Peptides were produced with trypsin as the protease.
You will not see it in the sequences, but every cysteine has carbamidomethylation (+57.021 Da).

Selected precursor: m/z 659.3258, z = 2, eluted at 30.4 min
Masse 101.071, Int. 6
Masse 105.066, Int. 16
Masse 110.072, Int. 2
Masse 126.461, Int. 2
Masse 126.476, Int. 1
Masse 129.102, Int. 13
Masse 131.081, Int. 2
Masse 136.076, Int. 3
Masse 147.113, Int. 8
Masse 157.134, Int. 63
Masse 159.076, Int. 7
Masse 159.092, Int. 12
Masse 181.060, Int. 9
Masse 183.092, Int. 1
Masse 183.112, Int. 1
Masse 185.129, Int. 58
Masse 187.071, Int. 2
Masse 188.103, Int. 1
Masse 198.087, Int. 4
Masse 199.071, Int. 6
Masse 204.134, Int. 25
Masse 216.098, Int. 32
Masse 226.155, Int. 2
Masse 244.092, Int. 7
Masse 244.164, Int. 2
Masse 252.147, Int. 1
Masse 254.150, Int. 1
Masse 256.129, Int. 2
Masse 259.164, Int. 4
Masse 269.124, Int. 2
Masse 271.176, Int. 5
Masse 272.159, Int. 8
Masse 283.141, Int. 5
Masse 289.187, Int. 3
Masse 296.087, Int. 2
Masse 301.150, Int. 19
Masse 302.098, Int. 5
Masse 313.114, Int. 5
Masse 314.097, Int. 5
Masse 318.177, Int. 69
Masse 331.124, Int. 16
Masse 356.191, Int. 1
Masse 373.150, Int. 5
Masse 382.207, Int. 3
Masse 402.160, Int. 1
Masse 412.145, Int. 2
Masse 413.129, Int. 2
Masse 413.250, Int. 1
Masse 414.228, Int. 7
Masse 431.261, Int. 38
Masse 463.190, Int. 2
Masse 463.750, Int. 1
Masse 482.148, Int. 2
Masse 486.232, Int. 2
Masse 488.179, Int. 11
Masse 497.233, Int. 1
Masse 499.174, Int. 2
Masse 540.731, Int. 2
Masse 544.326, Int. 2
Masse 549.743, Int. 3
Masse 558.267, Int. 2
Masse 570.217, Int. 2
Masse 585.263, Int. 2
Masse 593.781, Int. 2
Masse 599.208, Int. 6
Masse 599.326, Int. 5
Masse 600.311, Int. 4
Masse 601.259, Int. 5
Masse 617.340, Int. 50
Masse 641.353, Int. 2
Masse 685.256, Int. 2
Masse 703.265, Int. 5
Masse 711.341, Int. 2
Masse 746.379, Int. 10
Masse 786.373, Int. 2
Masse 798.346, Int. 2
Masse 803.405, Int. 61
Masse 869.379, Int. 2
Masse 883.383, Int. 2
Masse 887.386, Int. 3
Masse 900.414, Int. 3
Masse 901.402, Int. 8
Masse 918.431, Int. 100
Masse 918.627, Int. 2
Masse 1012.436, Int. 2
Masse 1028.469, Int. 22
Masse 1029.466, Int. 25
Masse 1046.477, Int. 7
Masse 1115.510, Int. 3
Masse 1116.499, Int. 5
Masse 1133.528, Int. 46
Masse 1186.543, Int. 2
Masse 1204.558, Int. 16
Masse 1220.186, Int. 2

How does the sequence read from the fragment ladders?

Charge 2+ and m/z 659.3258 put the neutral mass of the precursor at 1316.637 Da.

Stepping through the y ions from the C-terminus, beginning from water plus a proton (19.018):
y1 147.113: +128.095 = K
y2 204.134: +57.021 = G
y3 318.177: +114.043 = N
y4 431.261: +113.084 = L/I
y5 617.340: +186.079 = W
y6 746.379: +129.039 = E
y7 803.405: +57.026 = G
y8 918.431: +115.026 = D
y10 1133.528: +215.097 = perhaps N + T, or Q + S (order unknown)
y11 1204.558: +71.030 = A
MH+ minus the last y ion: 113.09 = L/I

Reading the b ions from the N-terminus, with a proton (1.007) as the start:
b2 185.129: +184.122 = perhaps A + L/I (order unknown)
b3 272.159: +87.030 = S
b? 887.386: +615.227 = an unassigned stretch

b 272.159 plus y 918.431 differs from the neutral mass plus two protons by 128.06 = Q

Matched peptide: LASQDGEWINGK. Calculated mass: 1316.636 Da. Caveat: nothing in these steps tells L from I.

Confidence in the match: 99%
Annotation:
immonium Q	101.071
y1-H2O	129.102
internal-AS-CO	131.081
y1	147.113
a2	157.134
internal-AS	159.076
immonium W	159.092
b2	185.129
internal-GE	187.071
internal-SQ-CO	188.103
internal-SQ-H2O	198.087
y2	204.134
internal-SQ	216.098
internal-QD	244.092
a3	244.164
b3-H2O	254.150
b3	272.159
y3-NH3	301.150
internal-DGE	302.098
internal-SQD-H2O	313.114
y3	318.177
internal-SQD	331.124
internal-GEW	373.150
b4-H2O	382.207
internal-ASQD	402.160
y4-H2O	413.250
y4	431.261
internal-GEWI	486.232
internal-DGEW	488.179
b5-H2O	497.233
y11-H2O^2	593.781
y5-NH3	600.311
y5	617.340
y6	746.379
y7-NH3	786.373
y7	803.405
b8-H2O	869.379
b8	887.386
y8-H2O	900.414
y8-NH3	901.402
y8	918.431
y9-H2O	1028.469
y9-NH3	1029.466
y10-H2O	1115.510
y10-NH3	1116.499
y10	1133.528
y11-H2O	1186.543
y11	1204.558